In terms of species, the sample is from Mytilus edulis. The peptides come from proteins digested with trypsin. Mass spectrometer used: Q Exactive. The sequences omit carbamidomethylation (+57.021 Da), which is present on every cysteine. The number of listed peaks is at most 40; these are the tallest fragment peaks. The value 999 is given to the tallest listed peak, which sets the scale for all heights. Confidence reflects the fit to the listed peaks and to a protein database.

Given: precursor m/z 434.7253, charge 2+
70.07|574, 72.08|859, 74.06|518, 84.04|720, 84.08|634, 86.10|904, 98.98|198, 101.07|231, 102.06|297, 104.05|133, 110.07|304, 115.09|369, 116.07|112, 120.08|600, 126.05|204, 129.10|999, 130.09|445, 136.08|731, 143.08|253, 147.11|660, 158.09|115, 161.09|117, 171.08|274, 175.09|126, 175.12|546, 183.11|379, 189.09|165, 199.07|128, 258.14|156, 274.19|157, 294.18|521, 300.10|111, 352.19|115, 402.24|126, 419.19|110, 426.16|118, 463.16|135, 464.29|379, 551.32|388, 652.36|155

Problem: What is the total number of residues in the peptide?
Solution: Number of residues: 8.

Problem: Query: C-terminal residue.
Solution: K, lysine.

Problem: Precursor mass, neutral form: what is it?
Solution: 867.436 Da, calculated as (m/z − 1.00728) × 2.

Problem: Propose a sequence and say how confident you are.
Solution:
- ESTSGLFK, probability 0.99

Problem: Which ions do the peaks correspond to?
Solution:
- 147.11: y1
- 294.18: y2
- 464.29: y4
- 551.32: y5
- 652.36: y6
- 129.10: y1-H2O
- 130.09: y1-NH3
- 199.07: b2-H2O
- 102.06: a1
- 189.09: a2
- 258.14: SGL internal
- 74.06: Imm-T
- 84.04: Imm-E-H2O
- 84.08: Imm-K-NH3
- 86.10: Imm-L/I
- 120.08: Imm-F

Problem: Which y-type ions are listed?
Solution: y1, y2, y4, y5 and y6.

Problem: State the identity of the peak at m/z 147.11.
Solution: The peak at m/z 147.11 is the ion y1, which here means the last residue (K), charge 1+.

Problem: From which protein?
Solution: GNPAT (MEDL_4526, A0A8S3Q2U0), residues 296 to 303 (other genes whose proteins hold it: 1).

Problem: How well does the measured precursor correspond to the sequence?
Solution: The calculated m/z equals 434.7242; accordingly, the error equals +2.6 ppm.